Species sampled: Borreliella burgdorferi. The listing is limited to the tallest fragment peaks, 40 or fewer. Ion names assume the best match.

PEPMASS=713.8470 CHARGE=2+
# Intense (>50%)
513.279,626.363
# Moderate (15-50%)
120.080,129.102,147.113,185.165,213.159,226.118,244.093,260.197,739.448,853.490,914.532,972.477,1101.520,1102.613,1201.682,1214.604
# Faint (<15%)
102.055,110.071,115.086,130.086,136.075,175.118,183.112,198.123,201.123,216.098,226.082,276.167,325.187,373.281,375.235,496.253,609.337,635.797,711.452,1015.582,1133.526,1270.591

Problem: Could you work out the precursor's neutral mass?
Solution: Result 1425.679 Da; calc: (m/z − 1.00728) × 2.

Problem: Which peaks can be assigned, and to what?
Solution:
- E immonium, 102.06
- y1-H2O, 129.10
- y1-NH3, 130.09
- y1, 147.11
- b4-NH3, 496.25
- b4, 513.28
- b5-NH3, 609.34
- b5, 626.36
- y10 2+, 635.80
- b7, 853.49
- y10, 1270.59

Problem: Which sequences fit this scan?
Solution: RQVELNLT(ph)DMK (confidence 0.95)

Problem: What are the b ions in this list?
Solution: b4, b5 and b7.

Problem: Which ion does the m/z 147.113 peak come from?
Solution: The identity of the m/z 147.113 peak is y1: the last residue (K), charge 1+.